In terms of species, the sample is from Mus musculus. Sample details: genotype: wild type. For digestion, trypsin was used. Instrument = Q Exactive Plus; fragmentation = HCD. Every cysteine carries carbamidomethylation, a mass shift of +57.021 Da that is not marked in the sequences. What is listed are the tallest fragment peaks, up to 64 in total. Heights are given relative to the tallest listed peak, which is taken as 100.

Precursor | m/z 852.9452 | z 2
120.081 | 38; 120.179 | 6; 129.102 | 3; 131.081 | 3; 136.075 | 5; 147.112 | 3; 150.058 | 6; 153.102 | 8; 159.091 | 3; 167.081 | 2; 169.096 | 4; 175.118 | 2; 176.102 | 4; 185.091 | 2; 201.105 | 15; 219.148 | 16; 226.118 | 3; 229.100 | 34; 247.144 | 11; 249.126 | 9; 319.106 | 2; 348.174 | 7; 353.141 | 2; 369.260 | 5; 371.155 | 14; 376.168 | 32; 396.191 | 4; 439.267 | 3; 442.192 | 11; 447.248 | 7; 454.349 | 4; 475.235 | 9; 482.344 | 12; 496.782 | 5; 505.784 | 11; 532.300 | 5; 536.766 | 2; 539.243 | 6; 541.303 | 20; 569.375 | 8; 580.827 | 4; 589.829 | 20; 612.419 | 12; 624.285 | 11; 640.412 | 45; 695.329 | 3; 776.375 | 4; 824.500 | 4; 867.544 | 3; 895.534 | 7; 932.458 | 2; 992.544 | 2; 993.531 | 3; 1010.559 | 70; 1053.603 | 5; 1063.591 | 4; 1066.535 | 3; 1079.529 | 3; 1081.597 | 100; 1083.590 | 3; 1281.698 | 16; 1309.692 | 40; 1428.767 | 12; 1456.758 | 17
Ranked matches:
  RVIISAPSADAPMFVM | 99%
Molecular formula: C76H125N19O21S2
Backbone bonds with an ion: 12 of 15
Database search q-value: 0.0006
Observed mass: 1703.876 Da
Residues the ladder does not order: R1-I3, P7-S8
Peak identities: 120.081 is Imm-F, 150.058 is y1, 167.081 is int PS-H2O, 169.096 is int AP, 185.091 is int PS, 201.105 is int PM-CO, 219.148 is int FV-CO, 229.100 is int PM, 247.144 is int FV, 249.126 is y2, 369.260 is b3, 371.155 is int PSAD, 376.168 is int PMF, 396.191 is y3, 439.267 is b9-H2O++, 442.192 is int PSADA, 454.349 is a4, 475.235 is int PMFV, 482.344 is b4, 496.782 is b10-H2O++, 505.784 is b10++, 532.300 is b11-H2O++, 539.243 is int PSADAP, 541.303 is b11++, 569.375 is b5, 580.827 is b12-H2O++, 589.829 is b12++, 612.419 is a6, 624.285 is y5, 640.412 is b6, 695.329 is y6, 824.500 is b8, 867.544 is a9, 895.534 is b9, 992.544 is b10-H2O, 993.531 is b10-NH3, 1010.559 is b10, 1053.603 is a11, 1063.591 is b11-H2O, 1081.597 is b11, 1281.698 is a13, 1309.692 is b13, 1428.767 is a14, 1456.758 is b14